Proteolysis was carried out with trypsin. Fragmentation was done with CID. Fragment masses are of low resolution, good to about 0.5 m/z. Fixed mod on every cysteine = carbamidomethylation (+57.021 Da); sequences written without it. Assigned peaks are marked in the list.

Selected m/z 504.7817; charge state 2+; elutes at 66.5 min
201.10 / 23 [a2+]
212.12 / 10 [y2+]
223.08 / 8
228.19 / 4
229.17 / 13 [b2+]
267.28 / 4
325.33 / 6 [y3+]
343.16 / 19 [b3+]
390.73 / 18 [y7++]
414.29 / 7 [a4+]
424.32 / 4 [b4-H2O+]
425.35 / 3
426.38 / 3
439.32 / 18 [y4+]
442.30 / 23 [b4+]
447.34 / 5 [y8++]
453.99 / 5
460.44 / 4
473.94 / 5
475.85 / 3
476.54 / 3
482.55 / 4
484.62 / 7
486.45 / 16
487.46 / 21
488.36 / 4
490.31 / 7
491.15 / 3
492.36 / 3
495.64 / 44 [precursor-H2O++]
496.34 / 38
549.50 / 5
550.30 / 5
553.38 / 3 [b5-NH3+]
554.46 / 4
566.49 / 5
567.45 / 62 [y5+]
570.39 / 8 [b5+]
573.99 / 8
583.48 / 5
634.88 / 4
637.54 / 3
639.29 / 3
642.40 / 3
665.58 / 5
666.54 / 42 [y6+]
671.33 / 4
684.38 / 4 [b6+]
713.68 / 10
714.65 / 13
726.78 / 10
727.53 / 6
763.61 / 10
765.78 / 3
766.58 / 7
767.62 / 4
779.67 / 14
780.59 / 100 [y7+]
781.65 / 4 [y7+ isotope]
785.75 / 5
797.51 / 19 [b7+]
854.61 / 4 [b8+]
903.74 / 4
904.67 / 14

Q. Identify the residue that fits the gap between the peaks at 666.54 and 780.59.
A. A gap of 114.05 fits asparagine (N), residue mass 114.04.

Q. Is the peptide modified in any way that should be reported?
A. Yes, it carries a heavy SILAC label on K9.

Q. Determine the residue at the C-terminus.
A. Lysine, i.e. K.

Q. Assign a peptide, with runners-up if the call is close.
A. DLNVQNLGK(+8.01)
Probability: 99%

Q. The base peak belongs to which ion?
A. The ion at m/z 780.59 is y7+, corresponding to the last 7 residues (NVQNLGK), charge 1+.

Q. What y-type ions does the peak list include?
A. y2, y3, y4, y5, y6, y7 and y8.

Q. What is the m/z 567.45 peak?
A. m/z 567.45 is labelled y5+, which refers to the last 5 residues (QNLGK), charge 1+.

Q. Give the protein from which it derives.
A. Bifunctional autolysin (atl, P0C5Z8), residues 852 to 860; it is shared, with other genes numbering 16.